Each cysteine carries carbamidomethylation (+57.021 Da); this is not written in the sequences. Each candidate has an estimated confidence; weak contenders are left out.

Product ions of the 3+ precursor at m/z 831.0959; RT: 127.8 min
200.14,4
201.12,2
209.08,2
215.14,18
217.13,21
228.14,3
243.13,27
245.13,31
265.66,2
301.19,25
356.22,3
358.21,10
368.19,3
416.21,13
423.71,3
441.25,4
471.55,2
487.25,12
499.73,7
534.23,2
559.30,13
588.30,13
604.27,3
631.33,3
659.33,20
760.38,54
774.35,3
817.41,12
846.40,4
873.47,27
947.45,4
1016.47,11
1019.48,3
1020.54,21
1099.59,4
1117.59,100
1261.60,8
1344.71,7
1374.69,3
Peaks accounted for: 200.14 -> IN-28 internal, 201.12 -> LS internal, 215.14 -> a2, 217.13 -> PF-28 internal, 228.14 -> IN internal, 243.13 -> b2, 245.13 -> PF internal, 301.19 -> y3, 356.22 -> b3, 358.21 -> LPF internal, 416.21 -> y4, 487.25 -> y5, 559.30 -> y11^2+, 588.30 -> y6, 659.33 -> y7, 760.38 -> y8, 846.40 -> b8, 873.47 -> y9, 947.45 -> b9, 1016.47 -> b10-18, 1020.54 -> y10, 1099.59 -> y11-18, 1117.59 -> y11, 1261.60 -> b12, 1344.71 -> y13, 1374.69 -> b13
First choice: IELSGM(ox)AQTSINLPFITATADGPK
Match confidence: 0.99
PTMs: oxidation on M6 | Chemical formula: C109H179N27O37S | Monoisotopic mass: 2490.2676 Da | Residues the ladder does not order: I1-E2, S4-Q8, S10-I11, G22-K24

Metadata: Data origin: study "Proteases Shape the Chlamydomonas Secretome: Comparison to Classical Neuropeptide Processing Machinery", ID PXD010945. This one is from Chlamydomonas reinhardtii. Conditions of this sample: material: soluble secretome of mating gametes; extract: SDS-PAGE gel slice, tryptic digest. For digestion, trypsin was used. Run on Orbitrap Fusion.